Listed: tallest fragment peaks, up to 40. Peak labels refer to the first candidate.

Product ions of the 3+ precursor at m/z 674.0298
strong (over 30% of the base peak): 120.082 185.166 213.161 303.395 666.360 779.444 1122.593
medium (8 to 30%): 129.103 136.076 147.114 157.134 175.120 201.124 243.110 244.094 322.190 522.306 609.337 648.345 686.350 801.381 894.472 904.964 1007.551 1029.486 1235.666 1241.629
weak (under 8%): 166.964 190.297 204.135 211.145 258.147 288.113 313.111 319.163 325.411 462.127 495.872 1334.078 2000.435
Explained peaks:
ion	m/z
y(1)+ +R	175.120
y(2)+ +F	322.190
y(4)+ +SL	522.306
y(5)+ +S	609.337
y(6)+ +G	666.360
y(7)+ +L	779.444
y(8)+ +D	894.472
y(9)+ +L	1007.551
y(10)+ +D	1122.593
y(11)+ +L	1235.666
b(2)+ +LV	213.161
y(6)-H2O+	648.345
a(2)+	185.166
int. SL	201.124
int. NE	244.094
int. EK	258.147
imm. F	120.082
Likeliest peptide: LVSNNEKLDLDLGSSLFR (confidence 0.99)
PTMs: none | Share of listed intensity explained: 62% | Backbone bonds with an ion: 11 of 17 | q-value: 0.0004 | Precursor neutral mass: 2019.068 Da | Order taken from the database: L1-V2, S3-K7, S15-L16

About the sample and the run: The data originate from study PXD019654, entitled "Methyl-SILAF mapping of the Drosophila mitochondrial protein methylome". The specimen is from Drosophila melanogaster. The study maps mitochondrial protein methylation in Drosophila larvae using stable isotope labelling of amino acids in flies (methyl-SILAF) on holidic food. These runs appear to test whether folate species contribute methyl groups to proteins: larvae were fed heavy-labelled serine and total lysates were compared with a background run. The protein sample was treated with trypsin for digestion. Fragmented using HCD.